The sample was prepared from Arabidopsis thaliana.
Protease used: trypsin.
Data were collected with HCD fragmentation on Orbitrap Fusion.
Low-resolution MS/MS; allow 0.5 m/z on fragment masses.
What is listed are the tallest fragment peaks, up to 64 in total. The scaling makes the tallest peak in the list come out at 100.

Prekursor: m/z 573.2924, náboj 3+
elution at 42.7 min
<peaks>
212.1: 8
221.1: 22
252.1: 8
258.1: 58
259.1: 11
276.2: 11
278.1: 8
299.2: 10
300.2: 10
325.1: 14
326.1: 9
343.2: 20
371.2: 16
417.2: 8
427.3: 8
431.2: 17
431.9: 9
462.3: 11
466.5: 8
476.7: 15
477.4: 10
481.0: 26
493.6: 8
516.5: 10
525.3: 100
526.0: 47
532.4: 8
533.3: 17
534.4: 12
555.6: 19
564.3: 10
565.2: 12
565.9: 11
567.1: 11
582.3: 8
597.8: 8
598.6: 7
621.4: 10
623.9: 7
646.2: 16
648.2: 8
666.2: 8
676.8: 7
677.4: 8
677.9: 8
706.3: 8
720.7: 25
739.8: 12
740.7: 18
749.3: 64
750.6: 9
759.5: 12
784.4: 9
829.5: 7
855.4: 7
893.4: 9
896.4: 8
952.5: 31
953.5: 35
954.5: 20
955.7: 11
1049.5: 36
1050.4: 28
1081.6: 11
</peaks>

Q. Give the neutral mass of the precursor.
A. It is 1716.855 Da, since (m/z − 1.00728) × 3 gives that value.

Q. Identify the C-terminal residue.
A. Alanine (A)

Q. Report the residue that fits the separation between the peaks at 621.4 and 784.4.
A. The spacing of 163.0 matches tyrosine (Y), whose residue mass is 163.1.

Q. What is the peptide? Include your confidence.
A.
* ADAIIANPPAYGHTHVA (0.99)

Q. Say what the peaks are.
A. 525.3 = y10^2, 258.1 = b3, 1049.5 = y10, 952.5 = y9, 1050.4 = y10 iso1, 646.2 = b13^2, 371.2 = b4, 476.7 = y9^2, 621.4 = y6, 516.5 = y10-18^2, 564.3 = y5, 784.4 = y7, 582.3 = y11^2, 427.3 = y4, 855.4 = y8

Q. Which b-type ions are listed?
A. b3, b4 and b13.